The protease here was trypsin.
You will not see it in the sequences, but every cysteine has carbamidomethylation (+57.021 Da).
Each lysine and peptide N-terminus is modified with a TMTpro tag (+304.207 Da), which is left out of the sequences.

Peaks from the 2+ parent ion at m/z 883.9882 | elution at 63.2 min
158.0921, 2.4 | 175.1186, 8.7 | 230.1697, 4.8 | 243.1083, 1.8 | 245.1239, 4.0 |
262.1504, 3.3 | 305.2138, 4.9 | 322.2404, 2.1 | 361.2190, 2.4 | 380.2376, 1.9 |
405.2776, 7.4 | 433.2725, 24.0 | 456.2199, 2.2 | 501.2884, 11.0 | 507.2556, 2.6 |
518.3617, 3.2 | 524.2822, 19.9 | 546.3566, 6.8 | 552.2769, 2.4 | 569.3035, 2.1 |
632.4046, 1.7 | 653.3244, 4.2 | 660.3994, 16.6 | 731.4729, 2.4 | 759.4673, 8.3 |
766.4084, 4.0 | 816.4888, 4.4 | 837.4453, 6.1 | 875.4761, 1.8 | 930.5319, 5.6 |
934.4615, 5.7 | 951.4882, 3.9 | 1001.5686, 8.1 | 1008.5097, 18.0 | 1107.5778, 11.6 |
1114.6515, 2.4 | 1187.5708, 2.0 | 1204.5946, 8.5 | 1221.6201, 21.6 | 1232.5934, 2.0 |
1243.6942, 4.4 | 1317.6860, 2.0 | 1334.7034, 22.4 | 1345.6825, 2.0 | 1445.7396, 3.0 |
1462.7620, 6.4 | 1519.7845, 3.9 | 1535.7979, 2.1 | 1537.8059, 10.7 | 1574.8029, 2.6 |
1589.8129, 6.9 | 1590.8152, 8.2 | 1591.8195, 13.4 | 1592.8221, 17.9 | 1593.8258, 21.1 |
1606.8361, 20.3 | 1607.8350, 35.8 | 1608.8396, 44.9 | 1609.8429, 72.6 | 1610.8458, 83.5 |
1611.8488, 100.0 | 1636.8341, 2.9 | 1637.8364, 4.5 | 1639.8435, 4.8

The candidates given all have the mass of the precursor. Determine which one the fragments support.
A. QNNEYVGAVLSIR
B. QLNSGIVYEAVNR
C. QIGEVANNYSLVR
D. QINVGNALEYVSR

Chosen: D (QINVGNALEYVSR).

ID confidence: 99%
Assigned peaks: [(175.1186, "y1+ +R"), (262.1504, "y2+ +S"), (361.2190, "y3+ +V"), (524.2822, "y4+ +Y"), (653.3244, "y5+ +E"), (766.4084, "y6+ +L"), (837.4453, "y7+ +A"), (951.4882, "y8+ +N"), (1008.5097, "y9+ +G"), (1107.5778, "y10+ +V"), (1221.6201, "y11+ +N"), (1334.7034, "y12+ +I"), (433.2725, "b1+ +Q"), (546.3566, "b2+ +I"), (660.3994, "b3+ +N"), (759.4673, "b4+ +V"), (816.4888, "b5+ +G"), (930.5319, "b6+ +N"), (1001.5686, "b7+ +A"), (1114.6515, "b8+ +L"), (1243.6942, "b9+ +E"), (158.0921, "y1-NH3+"), (245.1239, "y2-NH3+"), (507.2556, "y4-NH3+"), (934.4615, "y8-NH3+"), (1204.5946, "y11-NH3+"), (1317.6860, "y12-NH3+"), (405.2776, "a1+"), (518.3617, "a2+"), (632.4046, "a3+"), (731.4729, "a4+"), (875.4761, "precursor-NH3++"), (243.1083, "internal GNA"), (305.2138, "tag ion")]